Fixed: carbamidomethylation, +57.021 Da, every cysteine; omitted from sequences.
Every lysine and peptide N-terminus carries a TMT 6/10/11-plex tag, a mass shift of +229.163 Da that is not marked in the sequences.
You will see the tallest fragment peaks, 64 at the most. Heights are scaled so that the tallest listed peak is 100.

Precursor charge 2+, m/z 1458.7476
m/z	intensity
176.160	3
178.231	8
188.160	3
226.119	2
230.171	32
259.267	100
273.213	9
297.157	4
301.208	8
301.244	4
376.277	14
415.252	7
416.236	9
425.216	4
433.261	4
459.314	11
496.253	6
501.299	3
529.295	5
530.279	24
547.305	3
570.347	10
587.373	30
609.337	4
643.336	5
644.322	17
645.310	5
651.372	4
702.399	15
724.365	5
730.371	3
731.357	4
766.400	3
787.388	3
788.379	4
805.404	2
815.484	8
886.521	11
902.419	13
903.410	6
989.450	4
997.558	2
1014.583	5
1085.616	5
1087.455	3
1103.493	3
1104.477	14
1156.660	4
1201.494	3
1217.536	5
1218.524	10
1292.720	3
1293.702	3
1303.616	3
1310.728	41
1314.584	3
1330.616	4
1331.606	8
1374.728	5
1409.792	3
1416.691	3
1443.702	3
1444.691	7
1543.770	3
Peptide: ANN[+0.9840]NSGNSNNLLVPGAAQAIDQM[+15.9949]K (confidence 0.30); else ANNN[+0.9840]SGNSNNLLVPGAAQAIDQM[+15.9949]K (confidence 0.25); else ANNNSGN[+0.9840]SNNLLVPGAAQAIDQM[+15.9949]K (confidence 0.25); else AN[+0.9840]NNSGNSNNLLVPGAAQAIDQM[+15.9949]K (confidence 0.15)
These differ only in where the modification sits.
From protein: Small, acid-soluble spore protein A (sspA, P04831) | Precursor neutral mass: 2915.481 Da
Fragment matches for the first candidate:
176.160	3	none
178.231	8	none
188.160	3	none
226.119	2	internal PGA
230.171	32	cleaved tag
259.267	100	none
273.213	9	a1
297.157	4	internal PGAA
301.208	8	b1
301.244	4	none
376.277	14	y1
415.252	7	b2
416.236	9	none
425.216	4	internal PGAAQ
433.261	4	none
459.314	11	y2-CH4SO
496.253	6	internal PGAAQA
501.299	3	none
529.295	5	none
530.279	24	b3
547.305	3	none
570.347	10	none
587.373	30	y3-CH4SO
609.337	4	none
643.336	5	none
644.322	17	b4
645.310	5	none
651.372	4	y3
702.399	15	y4-CH4SO
724.365	5	none
730.371	3	none
731.357	4	b5
766.400	3	y4
787.388	3	none
788.379	4	b6
805.404	2	none
815.484	8	y5-CH4SO
886.521	11	y6-CH4SO
902.419	13	b7
903.410	6	none
989.450	4	b8
997.558	2	none
1014.583	5	y7-CH4SO
1085.616	5	y8-CH4SO
1087.455	3	none
1103.493	3	b9
1104.477	14	none
1156.660	4	y9-CH4SO
1201.494	3	none
1217.536	5	b10
1218.524	10	none
1292.720	3	none
1293.702	3	none
1303.616	3	none
1310.728	41	y11-CH4SO
1314.584	3	none
1330.616	4	b11
1331.606	8	none
1374.728	5	y11
1409.792	3	y12-CH4SO
1416.691	3	none
1443.702	3	b12
1444.691	7	none
1543.770	3	none

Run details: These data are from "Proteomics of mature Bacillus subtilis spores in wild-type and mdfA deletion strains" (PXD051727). Biological source: Bacillus subtilis PY79. The sample: strain: PY79; material: mature spores; extract: high pH reversed-phase peptide fraction; fraction: 3. Proteins were cut into peptides with trypsin. The spectra were recorded on Orbitrap Fusion.